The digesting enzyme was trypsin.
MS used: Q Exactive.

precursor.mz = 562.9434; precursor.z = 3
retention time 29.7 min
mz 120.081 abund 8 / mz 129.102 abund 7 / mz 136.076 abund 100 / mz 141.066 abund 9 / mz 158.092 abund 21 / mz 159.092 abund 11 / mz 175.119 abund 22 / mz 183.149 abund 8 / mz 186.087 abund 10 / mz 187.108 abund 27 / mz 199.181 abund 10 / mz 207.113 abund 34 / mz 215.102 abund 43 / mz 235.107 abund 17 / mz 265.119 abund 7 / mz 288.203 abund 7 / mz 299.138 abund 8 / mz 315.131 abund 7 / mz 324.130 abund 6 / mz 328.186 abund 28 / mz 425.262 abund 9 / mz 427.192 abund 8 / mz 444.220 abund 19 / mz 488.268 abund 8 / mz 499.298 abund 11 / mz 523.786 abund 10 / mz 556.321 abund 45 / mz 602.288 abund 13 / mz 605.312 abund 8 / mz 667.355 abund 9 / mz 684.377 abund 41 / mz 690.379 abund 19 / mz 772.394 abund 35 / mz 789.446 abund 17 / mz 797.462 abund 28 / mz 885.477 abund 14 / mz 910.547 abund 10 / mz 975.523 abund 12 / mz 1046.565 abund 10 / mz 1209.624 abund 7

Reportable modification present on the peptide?
No, none.

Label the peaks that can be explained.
[(175.119, "y1+ +R"), (288.203, "y2+ +L"), (425.262, "y3+ +H"), (690.379, "y5+ +QH"), (789.446, "y6+ +V"), (975.523, "y7+ +W"), (488.268, "y7++"), (1046.565, "y8+ +A"), (523.786, "y8++"), (1209.624, "y9+ +Y"), (605.312, "y9++"), (186.087, "b2+ +NA"), (315.131, "b3+ +E"), (158.092, "a2+"), (136.076, "imm(Y)"), (159.092, "imm(W)")]

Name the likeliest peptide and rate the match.
1. NAEYYAWVQHHLR: 0.99
Probable second peptide in the scan: YAEIADHLGLSAPGDR [z=3] - b2+ 235.107, y4+ 444.220, y6+ 602.288, y8+ 772.394, y9+ 885.477